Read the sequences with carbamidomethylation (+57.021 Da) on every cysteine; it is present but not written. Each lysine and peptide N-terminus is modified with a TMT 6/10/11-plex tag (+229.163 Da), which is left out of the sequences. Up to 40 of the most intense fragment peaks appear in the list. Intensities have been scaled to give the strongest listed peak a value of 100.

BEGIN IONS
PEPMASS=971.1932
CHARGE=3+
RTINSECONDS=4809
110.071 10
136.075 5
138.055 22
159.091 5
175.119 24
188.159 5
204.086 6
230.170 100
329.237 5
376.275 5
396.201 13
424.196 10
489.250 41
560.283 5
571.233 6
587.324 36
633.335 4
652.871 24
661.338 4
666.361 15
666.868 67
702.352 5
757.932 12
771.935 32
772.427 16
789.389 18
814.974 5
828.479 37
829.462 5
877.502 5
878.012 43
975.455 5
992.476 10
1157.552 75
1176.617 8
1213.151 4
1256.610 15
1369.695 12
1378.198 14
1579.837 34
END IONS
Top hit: SGDATQWKPLLVPASAEDVNQAR
Est. probability: 99%
Modifications: only the fixed ones; Formula: C122[13C]8H209N33[15N]2O40; Theoretical neutral mass: 2910.5605 Da; Precursor mass error: -0.9 ppm; Intensity explained: 73%; Bonds covered: 11 of 22; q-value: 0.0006; Protein match: Inter-alpha-trypsin inhibitor heavy chain 4 (ITIH4, A0ABI7XZM6); Protein positions: 370-392; Protein's organism: Felis catus; Precursor neutral mass: 2910.558 Da; Residues whose order the peaks leave open: S1-D3, W7-K8, P9-L10, P13-E17, V19-A22
Peak assignments:
- 159.091: immonium W
- 175.119: y1
- 230.170: cleaved tag
- 489.250: b3
- 560.283: b4
- 571.233: PASAED internal
- 587.324: y5
- 633.335: a5
- 661.338: b5
- 666.868: b8++
- 702.352: y6
- 771.935: b10++
- 789.389: b6
- 828.479: b11++
- 878.012: b12++
- 1157.552: y11
- 1256.610: y12
- 1369.695: y13
- 1579.837: y15

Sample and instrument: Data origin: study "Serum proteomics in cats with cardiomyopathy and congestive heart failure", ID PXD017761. The sample originates from Felis catus. Experimental condition: material: serum. Protein cleavage by trypsin. For these measurements the instrument was Q Exactive.